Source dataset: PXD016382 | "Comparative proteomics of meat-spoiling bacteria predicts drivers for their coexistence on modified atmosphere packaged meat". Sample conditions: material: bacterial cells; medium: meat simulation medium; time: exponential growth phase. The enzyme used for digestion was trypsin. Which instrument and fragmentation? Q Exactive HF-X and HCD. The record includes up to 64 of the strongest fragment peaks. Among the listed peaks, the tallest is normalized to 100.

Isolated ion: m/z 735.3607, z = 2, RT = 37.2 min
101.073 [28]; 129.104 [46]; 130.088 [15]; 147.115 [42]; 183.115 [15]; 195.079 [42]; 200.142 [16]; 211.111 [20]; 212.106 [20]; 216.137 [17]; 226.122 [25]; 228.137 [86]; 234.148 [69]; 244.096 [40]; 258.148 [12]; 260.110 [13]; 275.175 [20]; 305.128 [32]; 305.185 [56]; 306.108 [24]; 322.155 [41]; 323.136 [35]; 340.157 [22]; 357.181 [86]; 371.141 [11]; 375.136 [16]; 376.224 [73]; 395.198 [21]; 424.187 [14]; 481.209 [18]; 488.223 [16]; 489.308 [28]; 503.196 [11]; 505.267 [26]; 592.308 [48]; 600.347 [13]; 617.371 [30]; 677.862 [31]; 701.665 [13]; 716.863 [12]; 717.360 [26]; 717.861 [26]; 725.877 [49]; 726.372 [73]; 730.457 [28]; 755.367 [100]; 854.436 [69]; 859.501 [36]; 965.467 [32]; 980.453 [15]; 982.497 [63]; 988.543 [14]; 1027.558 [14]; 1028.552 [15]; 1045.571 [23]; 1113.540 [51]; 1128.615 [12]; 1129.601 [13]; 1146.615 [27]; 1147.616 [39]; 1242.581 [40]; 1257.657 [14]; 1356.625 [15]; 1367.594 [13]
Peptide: INEMQVYSTEQK
P(correct): 98%
Elemental formula: C62H100N16O23S
Monoisotopic mass: 1468.6868 Da
Mass error: +13.6 ppm
Residues whose order the peaks leave open: Y7-S8, T9-E10
Matched peaks:
101.073 [28] <immonium Q>; 129.104 [46] <y1-H2O>; 130.088 [15] <y1-NH3>; 147.115 [42] <y1>; 183.115 [15] <?>; 195.079 [42] <?>; 200.142 [16] <a2>; 211.111 [20] <b2-NH3>; 212.106 [20] <?>; 216.137 [17] <?>; 226.122 [25] <?>; 228.137 [86] <b2>; 234.148 [69] <?>; 244.096 [40] <?>; 258.148 [12] <y2-NH3>; 260.110 [13] <?>; 275.175 [20] <y2>; 305.128 [32] <?>; 305.185 [56] <?>; 306.108 [24] <?>; 322.155 [41] <?>; 323.136 [35] <?>; 340.157 [22] <b3-NH3>; 357.181 [86] <b3>; 371.141 [11] <?>; 375.136 [16] <int NEM>; 376.224 [73] <?>; 395.198 [21] <?>; 424.187 [14] <?>; 481.209 [18] <?>; 488.223 [16] <b4>; 489.308 [28] <?>; 503.196 [11] <int NEMQ>; 505.267 [26] <y4>; 592.308 [48] <?>; 600.347 [13] <?>; 617.371 [30] <?>; 677.862 [31] <?>; 701.665 [13] <?>; 716.863 [12] <?>; 717.360 [26] <?>; 717.861 [26] <?>; 725.877 [49] <?>; 726.372 [73] <?>; 730.457 [28] <?>; 755.367 [100] <y6>; 854.436 [69] <y7>; 859.501 [36] <?>; 965.467 [32] <y8-NH3>; 980.453 [15] <?>; 982.497 [63] <y8>; 988.543 [14] <?>; 1027.558 [14] <?>; 1028.552 [15] <?>; 1045.571 [23] <?>; 1113.540 [51] <y9>; 1128.615 [12] <?>; 1129.601 [13] <?>; 1146.615 [27] <?>; 1147.616 [39] <?>; 1242.581 [40] <y10>; 1257.657 [14] <?>; 1356.625 [15] <y11>; 1367.594 [13] <?>